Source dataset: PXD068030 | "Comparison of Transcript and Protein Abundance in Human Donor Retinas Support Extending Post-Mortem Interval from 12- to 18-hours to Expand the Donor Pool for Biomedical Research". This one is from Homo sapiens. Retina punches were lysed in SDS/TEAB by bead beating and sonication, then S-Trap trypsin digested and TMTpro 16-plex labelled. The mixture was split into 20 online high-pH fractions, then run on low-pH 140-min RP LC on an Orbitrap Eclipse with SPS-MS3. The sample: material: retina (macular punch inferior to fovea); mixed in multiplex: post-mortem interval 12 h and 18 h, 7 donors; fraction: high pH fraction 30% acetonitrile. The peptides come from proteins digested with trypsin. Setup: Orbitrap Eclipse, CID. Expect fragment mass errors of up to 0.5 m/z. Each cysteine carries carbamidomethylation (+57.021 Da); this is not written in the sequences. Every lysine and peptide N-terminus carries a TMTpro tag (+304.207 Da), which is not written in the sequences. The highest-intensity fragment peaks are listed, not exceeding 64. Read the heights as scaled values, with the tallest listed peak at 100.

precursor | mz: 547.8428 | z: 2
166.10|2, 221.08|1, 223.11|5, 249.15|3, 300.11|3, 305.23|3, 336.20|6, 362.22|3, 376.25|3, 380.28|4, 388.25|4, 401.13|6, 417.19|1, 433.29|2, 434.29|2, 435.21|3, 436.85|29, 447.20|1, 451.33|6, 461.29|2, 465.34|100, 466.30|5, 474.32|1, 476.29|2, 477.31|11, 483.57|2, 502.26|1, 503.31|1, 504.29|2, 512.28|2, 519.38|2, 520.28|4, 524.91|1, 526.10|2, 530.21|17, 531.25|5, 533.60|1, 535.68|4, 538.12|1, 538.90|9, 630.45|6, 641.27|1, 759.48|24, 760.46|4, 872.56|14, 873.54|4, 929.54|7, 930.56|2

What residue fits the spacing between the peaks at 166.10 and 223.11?
Observed difference: 57.01. Matching residue: glycine (G). Residue mass: 57.02.

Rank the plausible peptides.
{"LLVELGF": "high, 99%"}

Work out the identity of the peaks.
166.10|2 y1, 221.08|1 ?, 223.11|5 y2, 249.15|3 ?, 300.11|3 ?, 305.23|3 ?, 336.20|6 y3, 362.22|3 ?, 376.25|3 ?, 380.28|4 ?, 388.25|4 ?, 401.13|6 ?, 417.19|1 ?, 433.29|2 ?, 434.29|2 ?, 435.21|3 ?, 436.85|29 ?, 447.20|1 ?, 451.33|6 ?, 461.29|2 ?, 465.34|100 y4, 466.30|5 y4 isotope, 474.32|1 ?, 476.29|2 ?, 477.31|11 ?, 483.57|2 ?, 502.26|1 ?, 503.31|1 ?, 504.29|2 ?, 512.28|2 ?, 519.38|2 ?, 520.28|4 ?, 524.91|1 ?, 526.10|2 ?, 530.21|17 ?, 531.25|5 ?, 533.60|1 ?, 535.68|4 ?, 538.12|1 ?, 538.90|9 prec-H2O++, 630.45|6 b3, 641.27|1 ?, 759.48|24 b4, 760.46|4 b4 isotope, 872.56|14 b5, 873.54|4 b5 isotope, 929.54|7 b6, 930.56|2 b6 isotope

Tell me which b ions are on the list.
b3, b4, b5 and b6.

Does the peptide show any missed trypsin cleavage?
Zero.

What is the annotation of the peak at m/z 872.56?
The ion b5 gives the peak at m/z 872.56; it corresponds to the first 5 residues (LLVEL), charge 1+.